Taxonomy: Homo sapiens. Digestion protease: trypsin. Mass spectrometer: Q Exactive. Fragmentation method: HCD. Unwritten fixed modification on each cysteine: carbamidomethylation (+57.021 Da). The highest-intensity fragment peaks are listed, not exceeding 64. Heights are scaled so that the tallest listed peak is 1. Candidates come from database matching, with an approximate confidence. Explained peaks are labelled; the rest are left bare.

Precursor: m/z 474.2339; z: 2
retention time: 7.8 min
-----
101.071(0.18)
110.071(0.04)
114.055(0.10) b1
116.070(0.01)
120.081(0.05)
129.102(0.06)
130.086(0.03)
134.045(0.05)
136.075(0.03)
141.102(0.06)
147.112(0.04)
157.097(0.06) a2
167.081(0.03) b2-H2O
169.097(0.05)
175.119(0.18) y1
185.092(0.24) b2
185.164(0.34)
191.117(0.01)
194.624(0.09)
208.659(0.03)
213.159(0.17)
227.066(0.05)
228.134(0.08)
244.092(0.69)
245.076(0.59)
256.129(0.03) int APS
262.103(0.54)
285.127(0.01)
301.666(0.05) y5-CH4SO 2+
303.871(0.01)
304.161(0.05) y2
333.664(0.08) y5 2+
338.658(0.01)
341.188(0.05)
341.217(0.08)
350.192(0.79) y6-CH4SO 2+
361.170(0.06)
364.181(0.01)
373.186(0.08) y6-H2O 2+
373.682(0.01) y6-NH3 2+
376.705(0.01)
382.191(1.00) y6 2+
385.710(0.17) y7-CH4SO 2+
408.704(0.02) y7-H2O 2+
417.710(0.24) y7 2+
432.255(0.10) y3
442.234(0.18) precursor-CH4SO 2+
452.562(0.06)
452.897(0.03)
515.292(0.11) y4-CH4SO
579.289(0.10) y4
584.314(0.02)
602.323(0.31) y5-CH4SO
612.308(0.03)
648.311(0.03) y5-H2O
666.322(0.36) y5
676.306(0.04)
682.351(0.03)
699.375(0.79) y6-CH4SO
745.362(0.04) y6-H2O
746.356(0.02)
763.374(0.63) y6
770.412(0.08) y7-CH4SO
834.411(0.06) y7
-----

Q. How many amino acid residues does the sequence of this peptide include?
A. It has 8 residues.

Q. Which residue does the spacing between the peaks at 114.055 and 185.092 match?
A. The separation is 71.037, consistent with alanine (A) at residue mass 71.037.

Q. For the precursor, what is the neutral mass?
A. 946.453 Da, which is the difference m/z − 1.00728 multiplied by 2.

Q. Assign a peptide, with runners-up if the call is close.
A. [Acetyl]-AAPSM[Oxidation]KER, probability 99%

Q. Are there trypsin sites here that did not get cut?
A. The chain stayed uncut after K6, which makes 1.

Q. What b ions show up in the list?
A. b1 and b2.

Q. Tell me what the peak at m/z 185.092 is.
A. mz=185.092; ion=b2; description=the first 2 residues (AA), charge 1+

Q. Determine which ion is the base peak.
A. The peak at m/z 382.191 belongs to y6 2+, i.e. the last 6 residues (PSMKER), charge 2+.